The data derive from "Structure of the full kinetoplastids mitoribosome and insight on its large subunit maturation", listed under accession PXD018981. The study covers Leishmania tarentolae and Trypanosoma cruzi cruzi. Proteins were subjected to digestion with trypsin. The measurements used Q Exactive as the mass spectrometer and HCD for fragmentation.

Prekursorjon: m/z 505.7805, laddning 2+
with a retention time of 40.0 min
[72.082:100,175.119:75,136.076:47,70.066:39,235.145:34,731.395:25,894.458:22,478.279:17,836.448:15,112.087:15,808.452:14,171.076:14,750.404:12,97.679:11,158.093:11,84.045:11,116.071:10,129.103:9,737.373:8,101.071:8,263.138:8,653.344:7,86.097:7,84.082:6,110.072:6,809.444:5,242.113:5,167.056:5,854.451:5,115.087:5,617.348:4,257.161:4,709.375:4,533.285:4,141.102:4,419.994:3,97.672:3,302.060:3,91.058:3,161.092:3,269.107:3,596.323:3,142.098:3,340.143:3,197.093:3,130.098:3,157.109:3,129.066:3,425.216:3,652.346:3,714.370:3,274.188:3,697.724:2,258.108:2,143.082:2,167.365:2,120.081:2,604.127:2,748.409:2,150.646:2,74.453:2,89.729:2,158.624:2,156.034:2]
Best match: VYNRGFVR
Estimated confidence: probable
Chemical formula: C46H71N15O11 | Calculated monoisotopic mass: 1009.5457 Da | Cleavages seen: 4 of 7 | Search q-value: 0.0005 | Species: Leishmania tarentolae | Neutral mass: 1009.546 Da | Order not fixed by the main ion series: V1-Y2, N3-R4, G5-F6
Fragment matches: 72.08 = Imm-V | 175.12 = y1 | 136.08 = Imm-Y | 235.15 = a2 | 731.40 = y6-NH3 | 894.46 = y7-NH3 | 478.28 = y4 | 836.45 = b7 | 112.09 = Imm-R-NH3 | 808.45 = a7 | 158.09 = y1-NH3 | 737.37 = b6 | 263.14 = b2 | 617.35 = y5-NH3 | 257.16 = y2-NH3 | 533.29 = b4 | 157.11 = y1-H2O | 274.19 = y2 | 120.08 = Imm-F